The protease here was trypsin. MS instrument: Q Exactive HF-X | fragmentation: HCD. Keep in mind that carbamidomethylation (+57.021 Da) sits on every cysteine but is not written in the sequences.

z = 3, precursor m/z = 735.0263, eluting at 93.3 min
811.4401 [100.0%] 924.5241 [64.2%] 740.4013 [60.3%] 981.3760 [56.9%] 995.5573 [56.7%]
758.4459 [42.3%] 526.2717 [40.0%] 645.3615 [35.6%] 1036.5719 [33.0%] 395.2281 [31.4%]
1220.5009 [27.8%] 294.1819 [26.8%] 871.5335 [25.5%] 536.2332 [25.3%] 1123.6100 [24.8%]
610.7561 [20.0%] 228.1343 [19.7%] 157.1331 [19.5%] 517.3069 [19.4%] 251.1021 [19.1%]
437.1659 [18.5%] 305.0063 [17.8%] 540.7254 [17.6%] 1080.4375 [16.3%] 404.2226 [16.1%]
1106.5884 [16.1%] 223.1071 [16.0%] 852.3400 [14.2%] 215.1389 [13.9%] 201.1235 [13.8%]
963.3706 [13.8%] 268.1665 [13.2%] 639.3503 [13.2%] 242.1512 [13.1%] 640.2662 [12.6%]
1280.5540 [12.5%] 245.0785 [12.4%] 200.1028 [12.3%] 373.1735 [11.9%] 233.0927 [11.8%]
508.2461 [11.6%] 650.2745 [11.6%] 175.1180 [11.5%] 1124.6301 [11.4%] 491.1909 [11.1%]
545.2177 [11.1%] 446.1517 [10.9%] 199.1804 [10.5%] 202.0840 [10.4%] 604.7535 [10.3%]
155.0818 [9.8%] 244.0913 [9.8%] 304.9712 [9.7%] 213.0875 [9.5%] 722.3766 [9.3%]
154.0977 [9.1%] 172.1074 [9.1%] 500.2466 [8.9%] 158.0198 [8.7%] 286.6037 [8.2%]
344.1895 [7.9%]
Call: YSADVNSDEVQALATLMTFK - 99%
Modifications: none
Molecular formula: C96H151N23O34S
Monoisotopic mass: 2202.0515 Da
Intensity explained: 60%
Backbone bonds with an ion: 15 of 19
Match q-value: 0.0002
Order not shown by the fragments: Y1-S2, A3-D4, S7-D8, F19-K20
Peaks accounted for:
172.11,int(QA-CO)
200.10,int(QA)
202.08,int(NS)
215.14,int(TL)
223.11,a_2
228.13,int(VQ)
233.09,b_2-H2O
245.08,int(DE)
251.10,b_2
294.18,y_2
373.17,int(SADV)
395.23,y_3
437.17,b_4
446.15,int(NSDE)
526.27,y_4
536.23,b_5
639.35,y_5
650.27,b_6
722.38,y_6-H2O
740.40,y_6
811.44,y_7
852.34,b_8
924.52,y_8
963.37,b_9-H2O
981.38,b_9
995.56,y_9
1080.44,b_10
1106.59,y_10-NH3
1123.61,y_10